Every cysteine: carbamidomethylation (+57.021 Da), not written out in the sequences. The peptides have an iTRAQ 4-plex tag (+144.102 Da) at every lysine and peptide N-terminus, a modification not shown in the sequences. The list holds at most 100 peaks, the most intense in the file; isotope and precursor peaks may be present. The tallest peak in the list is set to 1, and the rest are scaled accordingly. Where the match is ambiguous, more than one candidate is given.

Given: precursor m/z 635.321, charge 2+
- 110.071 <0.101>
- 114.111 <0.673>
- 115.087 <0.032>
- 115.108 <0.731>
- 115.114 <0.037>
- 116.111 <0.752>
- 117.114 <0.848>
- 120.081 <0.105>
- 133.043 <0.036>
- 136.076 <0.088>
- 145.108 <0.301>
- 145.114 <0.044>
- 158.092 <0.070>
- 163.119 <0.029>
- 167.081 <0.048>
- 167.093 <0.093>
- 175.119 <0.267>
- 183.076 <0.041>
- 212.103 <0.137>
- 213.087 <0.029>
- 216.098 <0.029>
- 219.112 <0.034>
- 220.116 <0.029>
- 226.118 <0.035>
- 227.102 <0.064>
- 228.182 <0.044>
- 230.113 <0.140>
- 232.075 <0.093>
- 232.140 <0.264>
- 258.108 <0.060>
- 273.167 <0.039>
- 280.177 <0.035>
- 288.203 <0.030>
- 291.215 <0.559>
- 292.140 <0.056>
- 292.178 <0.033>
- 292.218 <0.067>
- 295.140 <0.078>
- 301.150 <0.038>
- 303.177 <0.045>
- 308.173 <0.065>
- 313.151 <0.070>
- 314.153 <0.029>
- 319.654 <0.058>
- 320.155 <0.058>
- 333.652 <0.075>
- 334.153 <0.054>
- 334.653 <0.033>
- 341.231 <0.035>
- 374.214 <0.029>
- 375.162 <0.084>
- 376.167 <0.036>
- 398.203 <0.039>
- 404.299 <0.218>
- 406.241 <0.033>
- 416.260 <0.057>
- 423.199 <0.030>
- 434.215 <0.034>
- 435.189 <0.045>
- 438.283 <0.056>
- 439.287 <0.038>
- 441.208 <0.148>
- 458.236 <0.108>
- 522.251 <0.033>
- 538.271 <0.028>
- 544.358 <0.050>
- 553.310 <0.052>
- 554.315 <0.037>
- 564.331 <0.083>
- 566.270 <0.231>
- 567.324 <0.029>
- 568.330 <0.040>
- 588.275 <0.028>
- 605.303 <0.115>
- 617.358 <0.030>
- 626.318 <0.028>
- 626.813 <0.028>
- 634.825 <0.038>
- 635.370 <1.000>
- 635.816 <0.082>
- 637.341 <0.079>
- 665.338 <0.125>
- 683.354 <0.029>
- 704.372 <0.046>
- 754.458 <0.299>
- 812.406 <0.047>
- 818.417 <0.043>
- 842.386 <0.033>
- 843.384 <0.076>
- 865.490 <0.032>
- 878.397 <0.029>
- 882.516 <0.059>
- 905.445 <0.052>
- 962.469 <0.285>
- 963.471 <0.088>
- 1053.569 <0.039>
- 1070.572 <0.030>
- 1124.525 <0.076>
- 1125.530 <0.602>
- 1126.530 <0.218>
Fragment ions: y1 +R 175.119; y2 +G 232.140; y4 +PE 458.236; y5 +F 605.303; y6 +V 704.372; y7 +N 818.417; y8 +S 905.445; y9 +G 962.469; b1 +Y 308.173; b4 +GSN 566.270; b5 +V 665.338; b6 +F 812.406; y1-NH3 158.092; y4-NH3 441.208; y5-NH3 588.275; b3-H2O 434.215; a1 280.177; a4 538.271; a5 637.341; prec-H2O^2 626.318; int(SNV) 301.150; immonium F 120.081; immonium Y 136.076; whole tag 145.108; reporter ion 114.111; reporter ion 115.108; reporter ion 115.114; reporter ion 116.111; reporter ion 117.114; y9 13C 963.471
Best match: YGSNVFPEGR
Reliability: high, 99%
Chemical formula: C54[13C]3H84N15[15N]O17 | Calculated monoisotopic mass: 1268.6271 Da | Explained intensity: 48% | Bond coverage: 8 of 9 | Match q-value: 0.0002 | Residues whose order the peaks leave open: P7-E8

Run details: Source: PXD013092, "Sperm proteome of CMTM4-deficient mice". The sample originates from Mus musculus. The sample: material: sperm; itraq mix: Cmtm4 knockout and wild type. The protein sample was treated with trypsin for digestion. Acquisition was done on Q Exactive.